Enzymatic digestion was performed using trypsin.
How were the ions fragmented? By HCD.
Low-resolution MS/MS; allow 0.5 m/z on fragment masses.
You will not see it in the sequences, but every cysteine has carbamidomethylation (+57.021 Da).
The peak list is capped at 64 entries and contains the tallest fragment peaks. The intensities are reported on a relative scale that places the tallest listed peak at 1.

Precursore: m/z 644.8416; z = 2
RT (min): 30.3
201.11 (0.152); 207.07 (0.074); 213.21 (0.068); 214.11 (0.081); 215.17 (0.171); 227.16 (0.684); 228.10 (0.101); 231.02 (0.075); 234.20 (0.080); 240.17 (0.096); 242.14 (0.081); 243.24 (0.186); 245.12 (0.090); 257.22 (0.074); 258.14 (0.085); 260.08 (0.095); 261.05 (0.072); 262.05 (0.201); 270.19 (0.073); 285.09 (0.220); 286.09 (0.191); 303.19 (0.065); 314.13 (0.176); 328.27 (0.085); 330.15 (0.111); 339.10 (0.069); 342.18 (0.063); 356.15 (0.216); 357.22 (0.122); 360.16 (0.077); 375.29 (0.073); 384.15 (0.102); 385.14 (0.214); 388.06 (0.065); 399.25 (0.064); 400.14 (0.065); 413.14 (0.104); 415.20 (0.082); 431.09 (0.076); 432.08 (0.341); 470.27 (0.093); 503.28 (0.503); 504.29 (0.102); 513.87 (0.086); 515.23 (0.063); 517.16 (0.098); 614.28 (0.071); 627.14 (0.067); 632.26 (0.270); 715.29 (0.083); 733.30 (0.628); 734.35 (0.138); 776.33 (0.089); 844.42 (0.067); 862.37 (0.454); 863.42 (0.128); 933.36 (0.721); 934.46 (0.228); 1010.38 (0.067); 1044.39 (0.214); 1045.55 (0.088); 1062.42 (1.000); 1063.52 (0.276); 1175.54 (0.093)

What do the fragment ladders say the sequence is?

The precursor at m/z 644.8416, charge 2+, has a neutral mass of 1287.669 Da.

y ladder as read from the C-terminus, with water plus a proton (19.018) as the base:
y2 262.05: +243.03 = maybe D + K/Q, or E + N, or G + W, or R + S; order not shown
y3 375.29: +113.24 = L/I
y4 432.08: +56.79 = G
y5 503.28: +71.20 = A
y6 632.26: +128.98 = E
y7 733.30: +101.04 = T
y8 862.37: +129.07 = E
y9 933.36: +70.99 = A
y10 1062.42: +129.06 = E
y11 1175.54: +113.12 = L/I
How far from the last y ion to MH+? 113.14 = L/I

The b series is read from the N-terminus and starts from a proton (1.007):
b2 227.16: +226.15 = maybe E + P, or L/I + L/I; order not shown
b3 356.15: +128.99 = E

Result: LLEAETEAGL(243.03 Da), incomplete where a mass is shown. Mass does not tell L from I, so L stands for either.

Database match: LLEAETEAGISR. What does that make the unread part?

243.03 = SR (calculated 243.133)
Whole peptide: calculated 1287.667 Da, measured 1287.669.

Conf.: near certain, 99%
Peaks accounted for:
| m/z | ion |
|---|---|
| 227.16 | b2 |
| 245.12 | y2-NH3 |
| 262.05 | y2 |
| 328.27 | a3 |
| 339.10 | b3-NH3 |
| 356.15 | b3 |
| 375.29 | y3 |
| 399.25 | a4 |
| 415.20 | y4-NH3 |
| 432.08 | y4 |
| 503.28 | y5 |
| 504.29 | y5 isotope |
| 614.28 | y6-H2O |
| 632.26 | y6 |
| 715.29 | y7-H2O |
| 733.30 | y7 |
| 734.35 | y7 isotope |
| 844.42 | y8-H2O |
| 862.37 | y8 |
| 863.42 | y8 isotope |
| 933.36 | y9 |
| 934.46 | y9 isotope |
| 1044.39 | y10-H2O |
| 1045.55 | y10-H2O isotope |
| 1062.42 | y10 |
| 1063.52 | y10 isotope |
| 1175.54 | y11 |